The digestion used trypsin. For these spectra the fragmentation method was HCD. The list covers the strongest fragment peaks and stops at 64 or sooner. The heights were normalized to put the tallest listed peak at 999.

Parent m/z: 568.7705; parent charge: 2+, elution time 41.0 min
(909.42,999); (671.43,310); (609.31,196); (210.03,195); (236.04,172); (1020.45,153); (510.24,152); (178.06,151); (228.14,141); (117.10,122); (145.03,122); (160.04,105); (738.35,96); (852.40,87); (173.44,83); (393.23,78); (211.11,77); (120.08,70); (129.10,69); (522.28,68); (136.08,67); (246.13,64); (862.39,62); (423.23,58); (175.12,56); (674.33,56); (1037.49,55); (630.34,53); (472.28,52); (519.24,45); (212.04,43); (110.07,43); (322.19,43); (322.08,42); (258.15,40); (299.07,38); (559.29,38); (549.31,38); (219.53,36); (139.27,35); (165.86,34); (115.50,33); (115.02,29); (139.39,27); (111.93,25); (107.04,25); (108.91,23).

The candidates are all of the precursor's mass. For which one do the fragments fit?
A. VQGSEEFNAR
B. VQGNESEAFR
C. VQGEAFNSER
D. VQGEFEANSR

B

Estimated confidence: very strong
Fragment assignments: {"y1": 175.12, "y2": 322.19, "y3": 393.23, "y4": 522.28, "y5": 609.31, "y6": 738.35, "y7": 852.40, "y8": 909.42, "b2": 228.14, "y9-NH3": 1020.45, "b2-NH3": 211.11, "b5-H2O": 510.24, "imm(F)": 120.08}